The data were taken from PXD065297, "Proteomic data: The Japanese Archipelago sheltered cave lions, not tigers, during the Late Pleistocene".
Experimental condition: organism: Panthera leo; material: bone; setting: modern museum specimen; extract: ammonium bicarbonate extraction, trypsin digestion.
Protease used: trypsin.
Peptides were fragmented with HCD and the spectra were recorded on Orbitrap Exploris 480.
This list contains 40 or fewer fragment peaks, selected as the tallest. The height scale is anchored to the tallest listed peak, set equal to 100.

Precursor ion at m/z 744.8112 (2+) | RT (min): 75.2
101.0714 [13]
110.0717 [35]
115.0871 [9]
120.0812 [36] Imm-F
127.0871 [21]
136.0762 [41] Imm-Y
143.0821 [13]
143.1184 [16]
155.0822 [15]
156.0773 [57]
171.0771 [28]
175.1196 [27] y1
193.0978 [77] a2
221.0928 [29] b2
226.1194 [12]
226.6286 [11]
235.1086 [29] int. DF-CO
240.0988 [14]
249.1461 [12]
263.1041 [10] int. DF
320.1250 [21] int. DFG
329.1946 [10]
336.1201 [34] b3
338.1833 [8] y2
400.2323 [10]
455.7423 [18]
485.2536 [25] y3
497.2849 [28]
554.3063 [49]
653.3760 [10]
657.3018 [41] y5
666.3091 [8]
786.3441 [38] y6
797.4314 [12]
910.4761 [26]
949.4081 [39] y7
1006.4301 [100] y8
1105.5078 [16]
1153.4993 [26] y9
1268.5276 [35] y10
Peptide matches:
1. GYDFGYEGDFYR (very high, 99%)
Theoretical neutral mass: 1487.5994 Da
Precursor mass error: +5.7 ppm
Matched intensity: 58%
Backbone bonds with an ion: 9 of 11
Measured neutral mass: 1487.608 Da
Order not shown by the fragments: G1-Y2, G8-D9